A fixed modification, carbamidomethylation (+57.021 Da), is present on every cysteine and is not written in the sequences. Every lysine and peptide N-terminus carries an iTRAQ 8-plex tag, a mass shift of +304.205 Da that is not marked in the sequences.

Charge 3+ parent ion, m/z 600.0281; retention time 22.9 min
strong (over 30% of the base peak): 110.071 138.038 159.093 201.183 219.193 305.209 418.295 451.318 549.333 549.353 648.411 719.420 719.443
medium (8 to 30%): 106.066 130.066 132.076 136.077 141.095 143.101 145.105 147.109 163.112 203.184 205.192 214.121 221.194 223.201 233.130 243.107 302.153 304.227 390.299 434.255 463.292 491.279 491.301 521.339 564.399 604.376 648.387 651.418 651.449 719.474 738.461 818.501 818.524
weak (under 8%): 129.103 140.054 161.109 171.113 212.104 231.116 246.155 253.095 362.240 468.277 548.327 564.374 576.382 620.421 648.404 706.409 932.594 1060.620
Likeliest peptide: IMVAVNQSSLK
Assignment confidence: very strong, 99%
Modifications: only the fixed ones
Elemental formula: C65[13C]14H140N20[15N]2O22S
Calculated monoisotopic mass: 1797.0644 Da
Matched intensity: 36%
Species: Arachis hypogaea
Residues whose order the peaks leave open: N6-Q7
Fragment matches: 451.318 y1, 564.399 y2, 738.461 y4, 418.295 b1, 549.333 b2, 648.404 b3, 719.443 b4, 818.501 b5, 1060.620 b7, 390.299 a1, 521.339 a2, 620.421 a3, 302.153 MVA internal, 305.209 tag ion

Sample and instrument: Biological source: Arachis hypogaea. Sample details: run type: fraction series; material: shell; extract: high-pH reversed-phase peptide fraction; itraq channels: mixed treatment conditions. Proteolysis: trypsin. Acquired on TripleTOF 5600.